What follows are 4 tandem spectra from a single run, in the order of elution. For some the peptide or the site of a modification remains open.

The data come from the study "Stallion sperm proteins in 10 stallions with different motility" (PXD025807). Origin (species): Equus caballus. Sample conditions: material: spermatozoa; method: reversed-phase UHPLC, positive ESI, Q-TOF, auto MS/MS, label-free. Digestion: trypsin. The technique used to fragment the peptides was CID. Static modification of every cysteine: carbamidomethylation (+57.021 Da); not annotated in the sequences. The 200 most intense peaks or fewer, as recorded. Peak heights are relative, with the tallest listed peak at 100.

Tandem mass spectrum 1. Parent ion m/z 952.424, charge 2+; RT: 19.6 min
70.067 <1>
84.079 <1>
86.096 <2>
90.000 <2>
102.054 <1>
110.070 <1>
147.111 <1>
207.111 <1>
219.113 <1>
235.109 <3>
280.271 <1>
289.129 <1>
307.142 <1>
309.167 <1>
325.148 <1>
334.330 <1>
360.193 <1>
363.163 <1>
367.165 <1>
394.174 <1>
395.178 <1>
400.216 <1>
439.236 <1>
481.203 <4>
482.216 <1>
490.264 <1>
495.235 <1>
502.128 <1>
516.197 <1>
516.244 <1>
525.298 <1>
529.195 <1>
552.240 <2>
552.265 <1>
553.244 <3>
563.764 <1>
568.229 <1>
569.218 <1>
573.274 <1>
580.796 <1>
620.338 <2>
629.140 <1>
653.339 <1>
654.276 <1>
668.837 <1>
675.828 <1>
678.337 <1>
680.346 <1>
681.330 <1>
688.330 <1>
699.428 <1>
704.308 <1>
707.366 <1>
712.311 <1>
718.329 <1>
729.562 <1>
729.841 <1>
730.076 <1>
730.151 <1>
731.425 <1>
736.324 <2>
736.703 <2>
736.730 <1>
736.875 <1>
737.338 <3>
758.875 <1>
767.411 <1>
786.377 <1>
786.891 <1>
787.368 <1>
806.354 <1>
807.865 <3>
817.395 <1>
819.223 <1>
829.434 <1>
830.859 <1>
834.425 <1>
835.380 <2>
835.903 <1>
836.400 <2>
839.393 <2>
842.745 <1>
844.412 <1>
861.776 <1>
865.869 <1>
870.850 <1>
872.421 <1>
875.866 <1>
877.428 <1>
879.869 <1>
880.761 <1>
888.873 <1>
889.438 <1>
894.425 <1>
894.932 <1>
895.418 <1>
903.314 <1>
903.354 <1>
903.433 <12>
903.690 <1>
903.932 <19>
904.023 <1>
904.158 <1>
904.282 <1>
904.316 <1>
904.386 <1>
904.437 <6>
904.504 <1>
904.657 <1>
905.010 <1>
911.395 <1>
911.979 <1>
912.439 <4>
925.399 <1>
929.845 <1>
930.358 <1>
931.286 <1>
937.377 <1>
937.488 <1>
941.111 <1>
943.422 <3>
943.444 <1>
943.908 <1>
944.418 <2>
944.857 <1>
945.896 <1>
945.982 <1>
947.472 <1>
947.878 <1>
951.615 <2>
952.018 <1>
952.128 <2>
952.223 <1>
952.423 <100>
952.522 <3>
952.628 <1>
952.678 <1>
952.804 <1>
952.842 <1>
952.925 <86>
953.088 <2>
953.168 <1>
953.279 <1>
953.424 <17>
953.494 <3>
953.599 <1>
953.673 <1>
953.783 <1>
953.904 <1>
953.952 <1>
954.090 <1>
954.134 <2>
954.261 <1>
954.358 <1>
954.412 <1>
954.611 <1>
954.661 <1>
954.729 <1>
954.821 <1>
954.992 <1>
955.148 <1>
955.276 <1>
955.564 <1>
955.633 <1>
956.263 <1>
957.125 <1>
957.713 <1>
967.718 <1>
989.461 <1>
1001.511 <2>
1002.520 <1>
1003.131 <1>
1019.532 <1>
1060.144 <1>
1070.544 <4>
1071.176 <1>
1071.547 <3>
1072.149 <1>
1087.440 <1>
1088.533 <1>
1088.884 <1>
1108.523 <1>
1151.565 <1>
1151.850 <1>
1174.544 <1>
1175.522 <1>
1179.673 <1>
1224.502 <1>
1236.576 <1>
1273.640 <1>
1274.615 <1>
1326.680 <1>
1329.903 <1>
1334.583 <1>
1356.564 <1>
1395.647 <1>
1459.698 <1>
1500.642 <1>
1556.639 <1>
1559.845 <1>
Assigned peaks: 84.079 (imm(K-NH3)); 86.096 (imm(L/I)); 110.070 (imm(H)); 147.111 (y1+); 207.111 (a2+); 235.109 (b2+); 289.129 (y2-H2O+); 307.142 (y2+); 394.174 (y3+); 481.203 (y4+); 495.235 (y10-H3PO4++); 552.240 (y5+); 563.764 (y11-H3PO4++); 680.346 (b6+); 712.311 (b13++); 729.841 (y14-H3PO4++); 736.324 (y7+); 786.377 (y15-H3PO4++); 817.395 (b7+); 835.380 (y15++); 870.850 (b16-NH3++); 903.314 (y8+); 903.433 (precursor-H3PO4++); 903.932 (precursor-H3PO4++ isotope); 943.422 (precursor-H2O++); 943.908 (precursor-NH3++); 952.423 (precursor++); 989.461 (y10-H3PO4+); 1001.511 (b9+); 1002.520 (b9+ isotope); 1070.544 (b10-H3PO4+); 1071.547 (b10-H3PO4+ isotope); 1087.440 (y10+); 1224.502 (y11+); 1334.583 (b12-H2O+); 1556.639 (y14+)
Call: YALGFQHALS(+79.97)PSASSCK 0.99
PTMs: phosphorylation on S10
Measured neutral mass: 1902.833 Da

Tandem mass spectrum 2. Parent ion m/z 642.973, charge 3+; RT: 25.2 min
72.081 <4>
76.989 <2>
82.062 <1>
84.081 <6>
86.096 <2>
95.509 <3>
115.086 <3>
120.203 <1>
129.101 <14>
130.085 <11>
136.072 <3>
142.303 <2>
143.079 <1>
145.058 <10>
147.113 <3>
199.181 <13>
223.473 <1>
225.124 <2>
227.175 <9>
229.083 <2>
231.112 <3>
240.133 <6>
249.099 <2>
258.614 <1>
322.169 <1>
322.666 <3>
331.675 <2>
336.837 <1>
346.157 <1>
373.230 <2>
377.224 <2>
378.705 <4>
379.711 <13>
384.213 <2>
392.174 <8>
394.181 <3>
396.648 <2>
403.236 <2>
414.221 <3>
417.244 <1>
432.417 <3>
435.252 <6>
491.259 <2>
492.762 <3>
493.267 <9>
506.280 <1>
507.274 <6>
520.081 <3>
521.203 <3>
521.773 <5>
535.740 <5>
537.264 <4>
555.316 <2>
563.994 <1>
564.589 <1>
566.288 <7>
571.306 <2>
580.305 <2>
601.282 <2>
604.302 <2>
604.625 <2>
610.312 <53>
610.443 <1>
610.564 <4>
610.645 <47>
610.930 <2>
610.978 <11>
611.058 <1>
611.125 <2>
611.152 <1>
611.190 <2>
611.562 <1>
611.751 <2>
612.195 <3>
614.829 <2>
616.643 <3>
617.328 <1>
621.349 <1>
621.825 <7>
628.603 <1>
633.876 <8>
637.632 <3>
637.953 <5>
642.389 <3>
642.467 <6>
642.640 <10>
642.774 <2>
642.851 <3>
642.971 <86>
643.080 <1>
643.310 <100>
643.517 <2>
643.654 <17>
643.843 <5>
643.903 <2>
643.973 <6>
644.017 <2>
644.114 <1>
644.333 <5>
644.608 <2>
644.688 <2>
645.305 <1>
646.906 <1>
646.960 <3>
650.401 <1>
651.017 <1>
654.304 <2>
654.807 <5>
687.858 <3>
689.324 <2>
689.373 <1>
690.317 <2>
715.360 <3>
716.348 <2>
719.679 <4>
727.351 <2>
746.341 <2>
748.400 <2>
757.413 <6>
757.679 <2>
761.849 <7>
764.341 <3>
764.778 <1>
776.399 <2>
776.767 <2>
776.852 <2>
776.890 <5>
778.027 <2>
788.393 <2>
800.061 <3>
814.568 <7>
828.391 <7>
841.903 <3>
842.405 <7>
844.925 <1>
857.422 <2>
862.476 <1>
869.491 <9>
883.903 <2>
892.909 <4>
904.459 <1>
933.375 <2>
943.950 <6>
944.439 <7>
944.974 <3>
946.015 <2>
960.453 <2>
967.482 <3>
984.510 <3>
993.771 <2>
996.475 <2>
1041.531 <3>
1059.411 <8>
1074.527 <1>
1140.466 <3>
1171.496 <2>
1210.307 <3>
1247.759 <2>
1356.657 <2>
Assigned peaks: 72.081 (imm(V)); 84.081 (imm(K-NH3)); 86.096 (imm(L/I)); 115.086 (a2+); 129.101 (y1-H2O+); 130.085 (y1-NH3+); 136.072 (imm(Y)); 143.079 (b2+); 147.113 (y1+); 322.169 (y5++); 377.224 (y3+); 378.705 (y6++); 435.252 (y7++); 492.762 (y8++); 521.203 (b10-NH3++); 537.264 (b11-H3PO4++); 610.312 (precursor-H3PO4+++); 610.645 (precursor-H3PO4+++ isotope); 610.978 (precursor-H3PO4+++ 2nd isotope); 642.971 (precursor+++); 643.310 (precursor+++ isotope); 645.305 (y11-H2O++); 654.304 (y11++); 689.324 (b7-H3PO4+); 715.360 (y13-H3PO4++); 764.341 (y13++); 776.399 (b15-H3PO4++); 788.393 (b8-H3PO4+); 828.391 (y14++); 841.903 (b16-H3PO4++); 869.491 (y7+); 883.903 (y15-H2O++); 892.909 (y15++); 960.453 (b10-H3PO4+); 967.482 (y8-NH3+); 984.510 (y8+); 1041.531 (y9+); 1171.496 (b11+)
Call: AAEKGYS(+79.97)VGDLLHEVMK 0.98
PTMs: phosphorylation on S7
Measured neutral mass: 1925.897 Da

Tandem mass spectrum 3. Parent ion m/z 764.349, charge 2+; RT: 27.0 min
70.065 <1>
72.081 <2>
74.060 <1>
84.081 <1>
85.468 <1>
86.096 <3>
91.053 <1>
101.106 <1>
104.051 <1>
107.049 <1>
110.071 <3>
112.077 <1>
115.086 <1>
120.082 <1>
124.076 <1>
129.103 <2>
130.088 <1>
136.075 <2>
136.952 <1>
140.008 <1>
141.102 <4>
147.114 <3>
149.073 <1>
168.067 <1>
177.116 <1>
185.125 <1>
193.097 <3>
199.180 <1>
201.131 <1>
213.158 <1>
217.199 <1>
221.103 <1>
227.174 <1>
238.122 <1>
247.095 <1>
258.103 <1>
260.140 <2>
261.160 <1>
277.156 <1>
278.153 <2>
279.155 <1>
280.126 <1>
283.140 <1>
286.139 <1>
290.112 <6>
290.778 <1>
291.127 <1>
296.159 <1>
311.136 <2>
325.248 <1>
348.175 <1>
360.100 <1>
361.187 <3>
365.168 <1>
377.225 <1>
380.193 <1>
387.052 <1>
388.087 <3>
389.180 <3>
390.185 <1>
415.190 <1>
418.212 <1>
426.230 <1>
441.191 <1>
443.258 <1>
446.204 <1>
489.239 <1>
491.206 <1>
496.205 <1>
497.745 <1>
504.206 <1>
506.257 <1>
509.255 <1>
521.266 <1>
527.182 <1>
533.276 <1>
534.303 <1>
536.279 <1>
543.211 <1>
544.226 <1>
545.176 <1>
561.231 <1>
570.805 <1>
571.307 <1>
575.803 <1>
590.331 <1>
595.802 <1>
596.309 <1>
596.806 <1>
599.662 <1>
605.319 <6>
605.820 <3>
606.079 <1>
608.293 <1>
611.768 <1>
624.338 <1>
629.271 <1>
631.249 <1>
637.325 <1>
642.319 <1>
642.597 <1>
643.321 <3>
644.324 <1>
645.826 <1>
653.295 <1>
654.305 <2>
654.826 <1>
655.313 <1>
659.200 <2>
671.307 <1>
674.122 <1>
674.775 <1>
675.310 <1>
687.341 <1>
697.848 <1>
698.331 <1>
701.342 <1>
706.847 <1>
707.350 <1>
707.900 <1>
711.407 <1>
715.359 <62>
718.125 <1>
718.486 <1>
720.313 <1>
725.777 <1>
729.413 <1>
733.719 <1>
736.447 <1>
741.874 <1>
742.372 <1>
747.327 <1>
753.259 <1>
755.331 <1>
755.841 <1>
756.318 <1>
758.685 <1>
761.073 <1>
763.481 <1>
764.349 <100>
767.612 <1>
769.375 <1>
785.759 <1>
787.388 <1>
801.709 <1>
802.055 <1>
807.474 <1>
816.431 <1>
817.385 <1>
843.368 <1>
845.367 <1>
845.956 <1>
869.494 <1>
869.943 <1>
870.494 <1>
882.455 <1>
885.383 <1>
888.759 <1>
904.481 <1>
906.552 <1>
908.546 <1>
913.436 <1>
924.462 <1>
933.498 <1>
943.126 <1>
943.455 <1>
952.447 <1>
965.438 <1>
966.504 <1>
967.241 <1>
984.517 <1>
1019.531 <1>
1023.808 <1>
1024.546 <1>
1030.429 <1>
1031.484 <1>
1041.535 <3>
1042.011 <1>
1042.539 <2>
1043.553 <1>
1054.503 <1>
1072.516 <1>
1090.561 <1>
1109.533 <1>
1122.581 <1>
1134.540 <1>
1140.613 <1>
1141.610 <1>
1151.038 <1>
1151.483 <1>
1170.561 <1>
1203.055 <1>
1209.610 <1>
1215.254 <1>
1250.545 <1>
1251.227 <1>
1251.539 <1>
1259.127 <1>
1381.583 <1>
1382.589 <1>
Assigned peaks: 72.081 (imm(V)); 84.081 (imm(K-NH3)); 86.096 (imm(L/I)); 101.106 (imm(K)); 104.051 (imm(M)); 110.071 (imm(H)); 129.103 (y1-H2O+); 130.088 (y1-NH3+); 136.075 (imm(Y)); 147.114 (y1+); 193.097 (a2+); 199.180 (LL-CO internal); 227.174 (LL internal); 260.140 (y2-H2O+); 278.153 (y2+); 279.155 (y2+ isotope); 286.139 (GDL internal); 290.112 (b3-H3PO4+); 360.100 (a3+); 377.225 (y3+); 380.193 (LHE internal); 388.087 (b3+); 389.180 (b4-H3PO4+); 390.185 (b4-H3PO4+ isotope); 446.204 (b5-H3PO4+); 489.239 (y4-NH3+); 506.257 (y4+); 521.266 (y9++); 561.231 (b6-H3PO4+); 570.805 (y10++); 571.307 (y10++ isotope); 605.319 (y11-H3PO4++); 605.820 (y11-H3PO4++ isotope); 642.319 (b12-H3PO4++); 643.321 (y5+); 644.324 (y5+ isotope); 654.305 (y11++); 659.200 (b6+); 715.359 (precursor-H3PO4++); 755.331 (precursor-H2O++); 764.349 (precursor++); 787.388 (b8-H3PO4+); 869.494 (y7+); 885.383 (b8+); 924.462 (b9-H3PO4+); 966.504 (y8-H2O+); 984.517 (y8+); 1041.535 (y9+); 1042.539 (y9+ isotope); 1122.581 (y10-H2O+); 1140.613 (y10+); 1141.610 (y10+ isotope); 1151.483 (b10+); 1209.610 (y11-H3PO4+); 1250.545 (b11+); 1251.539 (b11+ isotope); 1381.583 (b12+); 1382.589 (b12+ isotope)
Call: GYS(+79.97)VGDLLHEVMK 0.99
PTMs: phosphorylation on S3
Measured neutral mass: 1526.683 Da

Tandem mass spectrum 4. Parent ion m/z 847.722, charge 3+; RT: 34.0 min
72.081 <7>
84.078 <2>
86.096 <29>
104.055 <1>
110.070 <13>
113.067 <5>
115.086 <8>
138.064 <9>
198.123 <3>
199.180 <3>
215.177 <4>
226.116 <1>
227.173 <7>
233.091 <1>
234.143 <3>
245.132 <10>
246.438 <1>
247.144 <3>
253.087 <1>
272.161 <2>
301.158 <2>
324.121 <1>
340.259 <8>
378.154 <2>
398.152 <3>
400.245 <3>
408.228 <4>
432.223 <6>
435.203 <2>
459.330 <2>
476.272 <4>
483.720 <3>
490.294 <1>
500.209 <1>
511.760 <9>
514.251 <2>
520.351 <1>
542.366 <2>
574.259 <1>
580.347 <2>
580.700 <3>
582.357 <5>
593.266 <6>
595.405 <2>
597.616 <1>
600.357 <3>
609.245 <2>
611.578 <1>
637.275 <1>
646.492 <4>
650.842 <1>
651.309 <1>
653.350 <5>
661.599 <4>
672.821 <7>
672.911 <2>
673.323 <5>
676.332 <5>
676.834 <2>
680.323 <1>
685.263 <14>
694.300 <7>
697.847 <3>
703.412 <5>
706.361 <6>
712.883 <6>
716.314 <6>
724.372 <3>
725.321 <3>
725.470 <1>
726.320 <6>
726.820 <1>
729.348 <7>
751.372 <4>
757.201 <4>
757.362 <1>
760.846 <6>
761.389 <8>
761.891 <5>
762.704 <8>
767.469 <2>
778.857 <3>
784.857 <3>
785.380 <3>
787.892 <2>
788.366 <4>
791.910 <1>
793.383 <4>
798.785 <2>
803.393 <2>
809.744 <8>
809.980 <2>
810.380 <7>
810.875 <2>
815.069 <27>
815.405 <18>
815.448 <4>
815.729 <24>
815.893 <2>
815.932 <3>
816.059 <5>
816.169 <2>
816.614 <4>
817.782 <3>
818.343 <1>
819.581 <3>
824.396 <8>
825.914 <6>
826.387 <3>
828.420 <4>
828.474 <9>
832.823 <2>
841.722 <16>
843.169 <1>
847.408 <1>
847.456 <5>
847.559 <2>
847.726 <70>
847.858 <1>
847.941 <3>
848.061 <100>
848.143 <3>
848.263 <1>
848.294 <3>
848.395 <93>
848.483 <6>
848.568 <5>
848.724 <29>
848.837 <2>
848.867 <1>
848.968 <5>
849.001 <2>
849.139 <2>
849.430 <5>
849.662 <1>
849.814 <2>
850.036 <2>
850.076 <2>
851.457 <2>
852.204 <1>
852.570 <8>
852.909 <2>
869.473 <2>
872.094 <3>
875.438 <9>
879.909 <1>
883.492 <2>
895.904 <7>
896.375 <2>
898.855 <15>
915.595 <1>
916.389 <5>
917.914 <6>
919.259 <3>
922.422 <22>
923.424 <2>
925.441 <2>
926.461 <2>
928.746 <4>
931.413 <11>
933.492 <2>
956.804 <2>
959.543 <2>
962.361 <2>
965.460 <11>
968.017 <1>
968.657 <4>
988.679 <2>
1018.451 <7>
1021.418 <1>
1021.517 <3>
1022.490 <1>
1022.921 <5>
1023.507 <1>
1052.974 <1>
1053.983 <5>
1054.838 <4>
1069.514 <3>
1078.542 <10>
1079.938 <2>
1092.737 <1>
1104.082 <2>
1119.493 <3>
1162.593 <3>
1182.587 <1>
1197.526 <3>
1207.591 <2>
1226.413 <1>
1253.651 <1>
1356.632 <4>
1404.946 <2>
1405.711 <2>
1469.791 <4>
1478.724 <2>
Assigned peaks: 72.081 (imm(V)); 86.096 (imm(L/I)); 104.055 (imm(M)); 110.070 (imm(H)); 272.161 (ALS internal); 435.203 (y3+); 582.357 (b6-H3PO4+); 593.266 (y5+); 672.821 (y12++); 673.323 (y12++ isotope); 676.332 (b13-H3PO4++); 676.834 (b13-H3PO4++ isotope); 680.323 (b6+); 716.314 (b13-H2O++); 725.321 (b13++); 751.372 (b7+); 760.846 (b14++); 761.389 (b15-H3PO4++); 761.891 (b15-H3PO4++ isotope); 778.857 (y14-H2O++); 793.383 (y7+); 810.380 (b15++); 810.875 (b15++ isotope); 815.069 (precursor-H3PO4+++); 815.405 (precursor-H3PO4+++ isotope); 825.914 (b16-H3PO4++); 841.722 (precursor-H2O+++); 847.726 (precursor+++); 848.061 (precursor+++ isotope); 869.473 (b9-H3PO4+); 875.438 (b17-H3PO4++); 895.904 (y16++); 922.422 (y8+); 923.424 (y8+ isotope); 931.413 (y17++); 1018.451 (b19++); 1021.517 (y9+); 1053.983 (b20++); 1069.514 (b21-H3PO4++)
Call: S(+79.97)ALSKIASEMVHDAVEVTSAEMR 0.55 or SALS(+79.97)KIASEMVHDAVEVTSAEMR 0.40
Measured neutral mass: 2540.144 Da